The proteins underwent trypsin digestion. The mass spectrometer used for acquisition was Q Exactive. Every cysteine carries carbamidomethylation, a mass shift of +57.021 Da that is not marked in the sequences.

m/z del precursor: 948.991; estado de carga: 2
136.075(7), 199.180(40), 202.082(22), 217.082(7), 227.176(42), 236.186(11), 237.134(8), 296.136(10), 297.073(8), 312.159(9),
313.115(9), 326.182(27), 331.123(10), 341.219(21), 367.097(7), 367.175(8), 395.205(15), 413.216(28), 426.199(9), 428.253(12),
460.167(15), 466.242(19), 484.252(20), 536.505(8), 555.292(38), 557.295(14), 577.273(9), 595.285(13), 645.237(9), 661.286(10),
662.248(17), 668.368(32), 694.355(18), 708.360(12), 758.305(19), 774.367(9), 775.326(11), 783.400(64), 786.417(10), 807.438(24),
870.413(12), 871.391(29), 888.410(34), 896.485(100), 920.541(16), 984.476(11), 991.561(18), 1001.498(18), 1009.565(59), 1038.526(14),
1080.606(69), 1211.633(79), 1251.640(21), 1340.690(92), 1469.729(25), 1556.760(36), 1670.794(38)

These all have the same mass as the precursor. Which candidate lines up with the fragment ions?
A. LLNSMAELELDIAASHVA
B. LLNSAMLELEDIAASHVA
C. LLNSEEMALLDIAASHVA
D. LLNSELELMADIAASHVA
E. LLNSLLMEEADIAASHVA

C, that is, LLNSEEMALLDIAASHVA. Matched b and y ion counts: 14 for A, 12 for B, 20 for C, 14 for D and 12 for E.

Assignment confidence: 99%
Identified fragments: 326.182 -> y3 +HVA; 413.216 -> y4 +S; 484.252 -> y5 +A; 555.292 -> y6 +A; 668.368 -> y7 +I; 783.400 -> y8 +D; 896.485 -> y9 +L; 1009.565 -> y10 +L; 1080.606 -> y11 +A; 1211.633 -> y12 +M; 1340.690 -> y13 +E; 1469.729 -> y14 +E; 1556.760 -> y15 +S; 1670.794 -> y16 +N; 227.176 -> b2 +LL; 341.219 -> b3 +N; 428.253 -> b4 +S; 557.295 -> b5 +E; 888.410 -> b8 +EMA; 1001.498 -> b9 +L; 395.205 -> y4-H2O; 466.242 -> y5-H2O; 991.561 -> y10-H2O; 870.413 -> b8-H2O; 871.391 -> b8-NH3; 984.476 -> b9-NH3; 199.180 -> a2; 202.082 -> int. NS; 217.082 -> int. SE; 237.134 -> int. HV; 296.136 -> int. ASH; 313.115 -> int. NSE-H2O; 331.123 -> int. NSE; 367.175 -> int. AASH; 460.167 -> int. NSEE